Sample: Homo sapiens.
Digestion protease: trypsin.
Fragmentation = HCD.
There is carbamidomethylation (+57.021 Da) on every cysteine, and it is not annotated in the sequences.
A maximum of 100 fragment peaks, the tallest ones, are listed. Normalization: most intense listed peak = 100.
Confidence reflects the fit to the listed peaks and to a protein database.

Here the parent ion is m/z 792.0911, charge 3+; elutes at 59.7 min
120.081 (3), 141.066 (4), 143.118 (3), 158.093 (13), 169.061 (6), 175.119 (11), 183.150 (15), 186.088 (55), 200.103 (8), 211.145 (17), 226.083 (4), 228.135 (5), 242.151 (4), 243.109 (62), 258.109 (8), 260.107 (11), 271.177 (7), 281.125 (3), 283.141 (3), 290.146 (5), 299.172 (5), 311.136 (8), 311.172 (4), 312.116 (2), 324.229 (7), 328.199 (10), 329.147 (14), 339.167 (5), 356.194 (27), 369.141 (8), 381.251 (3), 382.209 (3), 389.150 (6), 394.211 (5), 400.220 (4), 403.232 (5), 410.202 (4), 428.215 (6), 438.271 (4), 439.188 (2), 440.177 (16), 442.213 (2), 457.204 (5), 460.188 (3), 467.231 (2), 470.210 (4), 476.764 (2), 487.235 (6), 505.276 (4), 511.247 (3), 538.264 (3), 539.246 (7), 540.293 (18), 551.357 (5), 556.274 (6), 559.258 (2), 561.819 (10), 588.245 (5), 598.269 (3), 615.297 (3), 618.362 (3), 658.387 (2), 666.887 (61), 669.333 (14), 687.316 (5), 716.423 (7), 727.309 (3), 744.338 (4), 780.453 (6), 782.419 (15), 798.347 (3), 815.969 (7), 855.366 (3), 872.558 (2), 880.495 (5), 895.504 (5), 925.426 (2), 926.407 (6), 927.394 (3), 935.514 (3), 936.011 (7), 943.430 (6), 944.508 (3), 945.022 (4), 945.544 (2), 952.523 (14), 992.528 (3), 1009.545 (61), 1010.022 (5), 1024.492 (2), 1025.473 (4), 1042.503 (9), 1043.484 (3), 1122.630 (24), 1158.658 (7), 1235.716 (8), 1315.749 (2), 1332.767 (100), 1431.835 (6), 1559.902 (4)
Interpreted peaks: 175.119 (y1 +R); 290.146 (y2 +D); 403.232 (y3 +L); 540.293 (y4 +H); 669.333 (y5 +E); 782.419 (y6 +L); 895.504 (y7 +L); 952.523 (y8 +G); 476.764 (y8^2); 1009.545 (y9 +G); 505.276 (y9^2); 1122.630 (y10 +L); 561.819 (y10^2); 1235.716 (y11 +L); 618.362 (y11^2); 1332.767 (y12 +P); 666.887 (y12^2); 1431.835 (y13 +V); 716.423 (y13^2); 1559.902 (y15 +GA); 780.453 (y15^2); 815.969 (y16^2 +A); 880.495 (y17^2 +E); 186.088 (b2 +NA); 243.109 (b3 +G); 356.194 (b4 +L); 487.235 (b5 +M); 615.297 (b6 +Q); 744.338 (b7 +E); 943.430 (b10 +AGA); 1042.503 (b11 +V); 992.528 (y9-NH3); 1315.749 (y12-NH3); 935.514 (y18-H2O^2); 936.011 (y18-NH3^2); 169.061 (b2-NH3); 226.083 (b3-NH3); 339.167 (b4-NH3); 470.210 (b5-NH3); 598.269 (b6-NH3); 727.309 (b7-NH3); 798.347 (b8-NH3); 855.366 (b9-NH3); 925.426 (b10-H2O); 926.407 (b10-NH3); 1024.492 (b11-H2O); 1025.473 (b11-NH3); 158.093 (a2); 328.199 (a4); 183.150 (PL-CO internal); 200.103 (AGA internal); 211.145 (PL internal); 228.135 (GAV internal); 242.151 (AGL internal); 258.109 (QE internal); 260.107 (MQ internal); 299.172 (AGAV internal); 311.136 (QEA-H2O internal); 324.229 (PLL internal); 329.147 (QEA internal); 381.251 (AVPL internal); 389.150 (MQE internal); 438.271 (PLLGG internal); 460.188 (MQEA internal); 551.357 (PLLGGL internal)
Ranked matches:
  NAGLMQEAGAVPLLGGLLEHLDR | 99%
Modified residues: none | Elemental formula: C103H172N30O32S | Mass error: +1.7 ppm | Bond coverage: 20 of 22 | Organism: Homo sapiens | Precursor neutral mass: 2373.251 Da | Order taken from the database: N1-A2, G9-A10